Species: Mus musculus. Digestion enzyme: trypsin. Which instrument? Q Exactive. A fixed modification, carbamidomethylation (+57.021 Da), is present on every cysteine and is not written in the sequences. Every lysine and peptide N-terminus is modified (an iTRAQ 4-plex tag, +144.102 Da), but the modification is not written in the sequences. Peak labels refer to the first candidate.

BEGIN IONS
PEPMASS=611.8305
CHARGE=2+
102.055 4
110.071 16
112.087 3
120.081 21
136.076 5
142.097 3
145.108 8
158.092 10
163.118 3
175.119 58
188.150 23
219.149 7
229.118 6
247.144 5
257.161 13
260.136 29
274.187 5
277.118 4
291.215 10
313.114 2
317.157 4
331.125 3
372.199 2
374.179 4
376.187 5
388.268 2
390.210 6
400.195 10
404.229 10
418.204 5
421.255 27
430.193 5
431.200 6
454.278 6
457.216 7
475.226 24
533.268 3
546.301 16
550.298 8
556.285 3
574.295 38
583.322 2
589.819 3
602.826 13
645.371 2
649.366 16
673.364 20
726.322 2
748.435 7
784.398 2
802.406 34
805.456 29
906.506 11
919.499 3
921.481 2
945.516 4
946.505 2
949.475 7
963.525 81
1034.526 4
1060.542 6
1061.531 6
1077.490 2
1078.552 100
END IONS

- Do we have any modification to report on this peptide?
  Nope.

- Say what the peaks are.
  {"102.055": "imm. E", "112.087": "imm. R-NH3", "120.081": "imm. F", "145.108": "tag ion", "158.092": "y1-NH3", "175.119": "y1", "219.149": "int(FV-CO)", "229.118": "int(VE)", "247.144": "int(FV)", "257.161": "y2-NH3", "260.136": "b1", "274.187": "y2", "277.118": "int(EF)", "317.157": "b2", "376.187": "int(VEF)", "390.210": "a3", "400.195": "b3-H2O", "404.229": "y3-NH3", "418.204": "b3", "421.255": "y3", "457.216": "b4-H2O", "475.226": "b4", "533.268": "y4-NH3", "546.301": "a5", "550.298": "y4", "556.285": "b5-H2O", "574.295": "b5", "602.826": "p-H2O(2+)", "645.371": "a6", "649.366": "y5", "673.364": "b6", "748.435": "y6", "784.398": "b7-H2O", "802.406": "b7", "805.456": "y7", "906.506": "y8", "921.481": "a8", "945.516": "y9-H2O", "946.505": "y9-NH3", "949.475": "b8", "963.525": "y9"}

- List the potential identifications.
  DGTGVVEFVR (almost certain, 99%)

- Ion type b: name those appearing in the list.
  b1, b2, b3, b4, b5, b6, b7 and b8.